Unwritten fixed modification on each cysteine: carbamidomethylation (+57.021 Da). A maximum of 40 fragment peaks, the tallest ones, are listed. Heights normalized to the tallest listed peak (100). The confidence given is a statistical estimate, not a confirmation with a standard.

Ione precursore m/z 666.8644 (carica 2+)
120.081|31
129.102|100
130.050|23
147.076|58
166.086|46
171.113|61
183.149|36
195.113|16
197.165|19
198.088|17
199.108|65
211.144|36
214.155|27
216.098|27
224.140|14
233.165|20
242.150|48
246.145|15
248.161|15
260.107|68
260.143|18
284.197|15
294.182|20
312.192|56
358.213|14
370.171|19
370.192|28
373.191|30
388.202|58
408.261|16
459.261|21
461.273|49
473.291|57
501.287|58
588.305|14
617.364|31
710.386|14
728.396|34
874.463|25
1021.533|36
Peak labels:
147.076: y1
246.145: y2
461.273: y4
617.364: y6
874.463: y8
1021.533: y9
199.108: b2
312.192: b3
459.261: b4
588.305: b5
130.050: y1-17
728.396: y7-17
294.182: b3-18
171.113: a2
284.197: a3
183.149: PL-28 internal
211.144: PL internal
358.213: PLF internal
120.081: immonium F
Best candidate: TPLFEQGVKSVQ, confident
Mods: none | Monoisotopic mass: 1331.7085 Da | Precursor mass error: +4.3 ppm | Matched intensity: 47% | Bond coverage: 8 of 11 | Cleavage: one end was not made by the enzyme | Residues the ladder does not order: T1-P2, G7-V8, K9-S10

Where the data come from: Origin (species): Caenorhabditis elegans. Sample details: strain: syp-4::ha(ie29); gfp::cosa-1(meIs8); genotype: HA-tagged SYP-4, GFP-tagged COSA-1; material: meiotic nuclei from germline; time: young adult (48 hours after L1); medium: peptone-enriched nematode growth medium with E. coli OP50; treatment: bait: anti-HA antibody (SYP-4::HA); extract: anti-HA immunoprecipitation, in-gel digestion. enzyme=chymotrypsin.